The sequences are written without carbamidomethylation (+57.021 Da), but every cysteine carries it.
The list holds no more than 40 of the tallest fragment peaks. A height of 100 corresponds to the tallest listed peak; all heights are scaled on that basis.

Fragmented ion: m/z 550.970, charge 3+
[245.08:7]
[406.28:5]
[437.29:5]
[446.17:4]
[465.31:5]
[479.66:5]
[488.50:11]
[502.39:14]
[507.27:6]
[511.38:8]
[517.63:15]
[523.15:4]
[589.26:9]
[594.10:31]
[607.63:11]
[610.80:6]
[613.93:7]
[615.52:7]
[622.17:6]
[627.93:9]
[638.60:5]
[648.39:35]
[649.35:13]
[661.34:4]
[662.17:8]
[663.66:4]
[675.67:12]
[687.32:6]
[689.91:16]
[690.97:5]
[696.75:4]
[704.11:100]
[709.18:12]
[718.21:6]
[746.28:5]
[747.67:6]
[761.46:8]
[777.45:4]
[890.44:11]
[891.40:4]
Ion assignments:
| m/z | ion |
|---|---|
| 406.28 | y4 |
| 648.39 | y6 +IE |
| 761.46 | y7 +L |
| 594.10 | y11++ |
| 675.67 | y12++ +Y |
| 704.11 | y13++ +G |
| 245.08 | b2 +DE |
| 465.31 | b4 +GY |
| 777.45 | b7 +LAK |
| 890.44 | b8 +I |
| 891.40 | b8 13C |
Shortlist:
#1 DEGYLAKILIETGTK (prob. 0.99)
PTMs: none | Chemical formula: C74H123N17O25 | Calculated monoisotopic mass: 1649.8876 Da | Explained intensity: 50% | Species: Schizosaccharomyces pombe

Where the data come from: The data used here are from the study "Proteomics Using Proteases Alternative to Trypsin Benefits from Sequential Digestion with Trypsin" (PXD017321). Sample origin: Schizosaccharomyces pombe OY26. Acquisition details: instrument LTQ Orbitrap Elite, fragmentation CID. Expect fragment mass errors of up to 0.5 m/z.